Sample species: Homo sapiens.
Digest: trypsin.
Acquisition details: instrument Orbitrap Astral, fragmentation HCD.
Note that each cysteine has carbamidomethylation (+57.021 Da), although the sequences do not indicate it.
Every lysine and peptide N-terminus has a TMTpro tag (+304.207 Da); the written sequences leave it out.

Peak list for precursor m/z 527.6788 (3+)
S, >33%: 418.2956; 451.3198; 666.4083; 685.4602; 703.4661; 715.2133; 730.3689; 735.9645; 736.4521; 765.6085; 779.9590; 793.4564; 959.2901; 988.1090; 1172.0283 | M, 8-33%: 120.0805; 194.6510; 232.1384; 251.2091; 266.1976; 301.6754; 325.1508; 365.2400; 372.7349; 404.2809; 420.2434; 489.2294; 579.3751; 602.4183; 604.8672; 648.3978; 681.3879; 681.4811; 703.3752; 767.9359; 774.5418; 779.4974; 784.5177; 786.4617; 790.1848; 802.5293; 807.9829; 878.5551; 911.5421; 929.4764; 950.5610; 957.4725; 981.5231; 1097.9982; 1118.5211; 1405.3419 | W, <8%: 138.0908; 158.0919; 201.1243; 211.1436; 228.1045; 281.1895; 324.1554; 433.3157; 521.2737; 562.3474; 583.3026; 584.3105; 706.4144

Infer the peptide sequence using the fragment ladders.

The precursor, m/z 527.6788 with charge state 3+, has neutral mass 1580.015 Da.

y series, reading in from the C-terminus, initial value water plus a proton (19.018):
y1 451.3198: +432.3020 = K(+304.21)
y2 579.3751: +128.0553 = Q
y3 666.4083: +87.0332 = S
y4 779.4974: +113.0891 = L/I
y5 878.5551: +99.0577 = V
Whole peptide (MH+) minus the last y ion: 702.47 = an unassigned stretch

Reading the b ions from the N-terminus, with a proton (1.007) as the start:
b1 418.2956: +417.2883 = L/I with the terminal +304.21
b3 602.4183: +184.1227 = maybe A + L/I; order not shown
b4 703.4661: +101.0478 = T
b5 802.5293: +99.0632 = V

Putting the steps together: L[184.1227 Da]TVLSQK. This is not a full sequence. Each L may be isoleucine.

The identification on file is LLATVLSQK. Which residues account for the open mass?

LA accounts for the 184.1227 gap (calc. 184.121).
Peptide mass: 1580.016 Da (calculated).

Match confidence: almost certain
Ion assignments: y1 (451.3198), y2 (579.3751), y3 (666.4083), y4 (779.4974), y5 (878.5551), b1 (418.2956), b3 (602.4183), b4 (703.4661), b5 (802.5293), y2-17 (562.3474), y3-18 (648.3978), b4-18 (685.4602), b5-18 (784.5177), a5 (774.5418)